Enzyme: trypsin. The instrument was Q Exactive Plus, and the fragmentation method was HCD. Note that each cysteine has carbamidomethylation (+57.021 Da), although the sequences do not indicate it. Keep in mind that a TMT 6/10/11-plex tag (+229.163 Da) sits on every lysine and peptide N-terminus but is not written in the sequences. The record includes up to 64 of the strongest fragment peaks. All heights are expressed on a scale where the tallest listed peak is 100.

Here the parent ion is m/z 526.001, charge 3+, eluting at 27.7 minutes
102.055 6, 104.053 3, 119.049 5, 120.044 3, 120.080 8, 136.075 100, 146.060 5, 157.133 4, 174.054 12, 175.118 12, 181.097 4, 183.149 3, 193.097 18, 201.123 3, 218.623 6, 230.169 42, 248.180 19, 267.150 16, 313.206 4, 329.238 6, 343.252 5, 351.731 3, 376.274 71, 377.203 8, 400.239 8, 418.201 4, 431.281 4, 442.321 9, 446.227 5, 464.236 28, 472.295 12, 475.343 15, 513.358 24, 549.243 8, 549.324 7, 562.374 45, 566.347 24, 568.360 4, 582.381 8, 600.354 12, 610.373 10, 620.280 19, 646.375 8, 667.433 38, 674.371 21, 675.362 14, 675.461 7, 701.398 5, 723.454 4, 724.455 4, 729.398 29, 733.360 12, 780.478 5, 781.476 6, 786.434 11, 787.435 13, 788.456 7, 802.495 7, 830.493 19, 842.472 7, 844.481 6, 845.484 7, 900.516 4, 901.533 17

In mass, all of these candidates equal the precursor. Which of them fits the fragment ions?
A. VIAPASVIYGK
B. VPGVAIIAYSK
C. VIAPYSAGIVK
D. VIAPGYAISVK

The answer is D. b and y ion matches: 4 for A, 3 for B, 5 for C and 10 for D.

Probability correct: 99%
Peak assignments: 136.075: immonium Y | 376.274: y1 | 562.374: y3 | 230.169: tag ion | 667.433: b5 | 513.358: b3 | 830.493: b6 | 901.533: b7 | 475.343: y2 | 442.321: b2 | 802.495: a6 | 675.461: y4 | 329.238: b1 | 201.123: int(IS)
Probable co-eluting peptide: LEQELLAMQDR, 3+, precursor 525.62. Ions: 175.118: y1 | 418.201: y3 | 472.295: b2 | 549.243: y4 | 600.354: b3 | 620.280: y5 | 729.398: b4 | 733.360: y6